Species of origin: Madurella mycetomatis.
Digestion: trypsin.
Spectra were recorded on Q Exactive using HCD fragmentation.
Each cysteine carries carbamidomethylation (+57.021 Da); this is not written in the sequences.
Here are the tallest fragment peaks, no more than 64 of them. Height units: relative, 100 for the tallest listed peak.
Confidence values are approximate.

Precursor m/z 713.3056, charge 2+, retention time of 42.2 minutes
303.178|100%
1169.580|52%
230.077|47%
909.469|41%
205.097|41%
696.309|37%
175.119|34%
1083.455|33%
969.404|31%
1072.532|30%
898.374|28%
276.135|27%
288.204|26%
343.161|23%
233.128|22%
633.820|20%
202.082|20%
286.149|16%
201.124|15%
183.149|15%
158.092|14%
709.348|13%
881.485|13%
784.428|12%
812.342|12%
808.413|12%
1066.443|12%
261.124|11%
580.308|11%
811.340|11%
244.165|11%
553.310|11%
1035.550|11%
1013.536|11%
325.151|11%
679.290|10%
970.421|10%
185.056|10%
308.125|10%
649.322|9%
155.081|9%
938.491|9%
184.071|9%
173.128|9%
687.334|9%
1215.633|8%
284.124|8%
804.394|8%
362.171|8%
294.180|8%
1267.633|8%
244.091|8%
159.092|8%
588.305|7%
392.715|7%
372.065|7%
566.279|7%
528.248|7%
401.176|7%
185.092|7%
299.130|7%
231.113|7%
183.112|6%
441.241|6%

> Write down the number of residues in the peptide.
The peptide is 12 residues long.

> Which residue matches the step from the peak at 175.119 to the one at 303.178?
The separation is 128.059, consistent with glutamine (Q) at residue mass 128.059.

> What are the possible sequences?
NDLNASDMFDQR
Reliability: firm, 99%

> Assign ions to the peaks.
* 158.092 = y1-NH3
* 175.119 = y1
* 202.082 = a2
* 230.077 = b2
* 244.091 = int. DQ
* 286.149 = y2-NH3
* 303.178 = y2
* 325.151 = b3-H2O
* 343.161 = b3
* 401.176 = y3-NH3
* 528.248 = b5
* 679.290 = y5-NH3
* 696.309 = y5
* 811.340 = y6
* 898.374 = y7
* 969.404 = y8
* 1083.455 = y9
Probable second peptide in the scan: GTPPYTVEYEIR (2+, m/z 712.86): y2 288.204, y4 580.308, y5 709.348, y7 909.469, y8 1072.532, y9 1169.580